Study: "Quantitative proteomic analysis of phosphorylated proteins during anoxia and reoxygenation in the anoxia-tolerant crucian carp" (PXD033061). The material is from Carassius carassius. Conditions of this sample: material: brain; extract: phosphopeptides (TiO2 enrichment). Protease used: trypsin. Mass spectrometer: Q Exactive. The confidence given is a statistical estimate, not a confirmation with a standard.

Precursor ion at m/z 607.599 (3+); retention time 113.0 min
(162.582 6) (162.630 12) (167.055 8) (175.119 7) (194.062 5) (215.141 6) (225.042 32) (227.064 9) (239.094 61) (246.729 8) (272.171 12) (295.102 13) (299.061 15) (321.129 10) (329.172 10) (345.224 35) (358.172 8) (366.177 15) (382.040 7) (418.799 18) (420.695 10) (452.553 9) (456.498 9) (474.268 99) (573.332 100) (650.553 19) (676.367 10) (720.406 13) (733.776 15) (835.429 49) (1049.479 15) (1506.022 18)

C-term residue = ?
Arginine (R)

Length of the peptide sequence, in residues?
15 residues.

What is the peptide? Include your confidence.
NKDQGS(ph)FEDFVEGLR 99%

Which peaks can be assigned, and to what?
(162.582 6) [?] (162.630 12) [?] (167.055 8) [?] (175.119 7) [y1] (194.062 5) [?] (215.141 6) [?] (225.042 32) [?] (227.064 9) [?] (239.094 61) [?] (246.729 8) [?] (272.171 12) [?] (295.102 13) [?] (299.061 15) [?] (321.129 10) [?] (329.172 10) [?] (345.224 35) [y3] (358.172 8) [b3] (366.177 15) [?] (382.040 7) [?] (418.799 18) [?] (420.695 10) [?] (452.553 9) [?] (456.498 9) [?] (474.268 99) [y4] (573.332 100) [y5] (650.553 19) [?] (676.367 10) [?] (720.406 13) [y6] (733.776 15) [?] (835.429 49) [y7] (1049.479 15) [?] (1506.022 18) [?]

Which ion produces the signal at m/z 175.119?
m/z 175.119 = y1; the last residue (R), charge 1+.

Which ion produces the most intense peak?
m/z 573.332 is y5: the last 5 residues (VEGLR), charge 1+.

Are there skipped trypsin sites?
Missed cleavages: 1; C-terminal to K2.

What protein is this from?
Myosin light polypeptide 6 isoform X2 (myl6, A0A6P6P5D7, Carassius auratus), residues 80 to 94; the same sequence is also encoded elsewhere (other genes: 1).